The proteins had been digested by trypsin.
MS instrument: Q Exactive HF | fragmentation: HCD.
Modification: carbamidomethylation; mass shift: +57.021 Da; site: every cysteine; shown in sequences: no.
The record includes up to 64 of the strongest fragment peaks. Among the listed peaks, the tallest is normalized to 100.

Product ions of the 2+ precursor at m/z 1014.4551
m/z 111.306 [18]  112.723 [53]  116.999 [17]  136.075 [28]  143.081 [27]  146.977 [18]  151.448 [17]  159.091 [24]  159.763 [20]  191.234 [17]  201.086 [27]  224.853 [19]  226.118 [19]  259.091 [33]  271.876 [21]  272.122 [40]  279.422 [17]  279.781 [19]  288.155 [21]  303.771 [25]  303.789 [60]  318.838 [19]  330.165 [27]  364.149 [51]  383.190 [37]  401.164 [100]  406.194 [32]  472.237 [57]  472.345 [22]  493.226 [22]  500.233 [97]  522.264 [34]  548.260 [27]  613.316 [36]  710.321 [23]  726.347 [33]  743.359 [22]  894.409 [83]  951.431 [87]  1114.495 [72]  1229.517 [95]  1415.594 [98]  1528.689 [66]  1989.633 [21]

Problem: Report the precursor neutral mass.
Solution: The m/z less the proton mass (1.00728), all multiplied by 2, is 2026.896 Da.

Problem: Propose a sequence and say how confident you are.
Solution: AAEEVIWDYGPSGMNNFK (firm, 99%)

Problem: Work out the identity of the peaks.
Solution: 136.075 immonium Y, 143.081 b2, 159.091 immonium W, 201.086 internal AE, 259.091 internal EE, 272.122 b3, 401.164 b4, 472.237 a5, 500.233 b5, 522.264 y4, 613.316 b6, 710.321 y6, 894.409 y8, 951.431 y9, 1114.495 y10, 1229.517 y11, 1415.594 y12, 1528.689 y13

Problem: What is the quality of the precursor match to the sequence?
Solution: We calculate m/z 1014.4620, so the error is -6.8 ppm.

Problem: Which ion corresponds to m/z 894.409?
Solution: At m/z 894.409: y8, corresponding to the last 8 residues (PSGMNNFK), charge 1+.

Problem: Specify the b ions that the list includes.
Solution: b2, b3, b4, b5 and b6.

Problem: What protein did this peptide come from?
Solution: Hephaestin-like protein isoform X1 (LOC116308768, A0A6P8J5W3, Actinia tenebrosa), residues 395 to 412.